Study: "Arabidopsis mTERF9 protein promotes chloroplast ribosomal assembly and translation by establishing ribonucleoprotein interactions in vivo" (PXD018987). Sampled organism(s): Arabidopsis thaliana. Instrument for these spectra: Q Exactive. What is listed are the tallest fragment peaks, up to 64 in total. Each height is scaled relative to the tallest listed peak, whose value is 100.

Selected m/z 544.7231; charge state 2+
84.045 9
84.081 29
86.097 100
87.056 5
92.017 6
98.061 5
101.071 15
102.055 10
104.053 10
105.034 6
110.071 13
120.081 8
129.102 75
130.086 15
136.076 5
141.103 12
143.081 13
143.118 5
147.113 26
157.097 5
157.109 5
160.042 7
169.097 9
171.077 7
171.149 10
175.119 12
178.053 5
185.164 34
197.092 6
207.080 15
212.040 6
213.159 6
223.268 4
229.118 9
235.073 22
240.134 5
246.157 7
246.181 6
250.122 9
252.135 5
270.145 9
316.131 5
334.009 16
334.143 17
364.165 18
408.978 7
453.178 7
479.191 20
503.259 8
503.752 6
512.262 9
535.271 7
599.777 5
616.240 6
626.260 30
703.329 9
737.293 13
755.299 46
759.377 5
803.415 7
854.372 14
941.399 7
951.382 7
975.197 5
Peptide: M[+15.9949]SVEFDNCK
Conf.: 0.99
Molecular formula: C44H69N11O17S2; Intensity explained: 50%; Backbone bonds with an ion: 8 of 8; Protein: Chaperonin 60 subunit beta 1, chloroplastic (CPN60B1, P21240); Stretches of unproven order: none
Annotated peaks: 147.113 -> y(1) | 250.122 -> y(2) | 364.165 -> y(3) | 479.191 -> y(4) | 626.260 -> y(5) | 755.299 -> y(6) | 854.372 -> y(7) | 941.399 -> y(8) | 235.073 -> b(2) | 334.143 -> b(3) | 129.102 -> y(1)-H2O | 130.086 -> y(1)-NH3 | 737.293 -> y(6)-H2O | 171.077 -> b(2)-CH4SO | 270.145 -> b(3)-CH4SO | 316.131 -> b(3)-H2O | 207.080 -> a(2) | 84.045 -> immonium E-H2O | 84.081 -> immonium K-NH3 | 87.056 -> immonium N | 102.055 -> immonium E | 104.053 -> immonium M | 120.081 -> immonium F